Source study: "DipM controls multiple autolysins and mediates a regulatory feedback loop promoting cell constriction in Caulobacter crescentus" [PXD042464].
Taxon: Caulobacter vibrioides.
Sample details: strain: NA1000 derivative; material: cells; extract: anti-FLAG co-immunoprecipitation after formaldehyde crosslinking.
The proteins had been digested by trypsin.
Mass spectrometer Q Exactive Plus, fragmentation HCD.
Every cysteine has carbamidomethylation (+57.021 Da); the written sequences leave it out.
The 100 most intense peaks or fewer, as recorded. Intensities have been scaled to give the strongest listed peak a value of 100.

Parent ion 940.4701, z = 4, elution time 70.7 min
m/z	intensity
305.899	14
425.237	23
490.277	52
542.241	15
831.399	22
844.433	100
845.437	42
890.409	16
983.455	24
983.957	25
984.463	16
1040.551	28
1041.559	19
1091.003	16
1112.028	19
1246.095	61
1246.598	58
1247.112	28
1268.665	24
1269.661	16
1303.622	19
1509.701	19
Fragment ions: 425.24 internal PVLD, 490.28 b(4)+, 844.43 b(7)+, 845.44 b(7)+ M+1, 890.41 y(15)++, 983.46 y(16)++, 983.96 y(16)++ M+1, 984.46 y(16)++ M+2, 1040.55 b(9)+, 1041.56 b(9)+ M+1, 1246.10 y(21)++, 1246.60 y(21)++ M+1, 1268.67 b(11)+, 1269.66 b(11)+ M+1, 1303.62 y(22)++, 1509.70 y(12)+
Leading candidate: RGYLPQEPVLDPTLDVWGNVIADCEDKQIFDR (prob. 0.90)
Mods: only the fixed ones
Calculated monoisotopic mass: 3757.8410 Da
Precursor mass error: +2.7 ppm
Backbone bonds with an ion: 8 of 31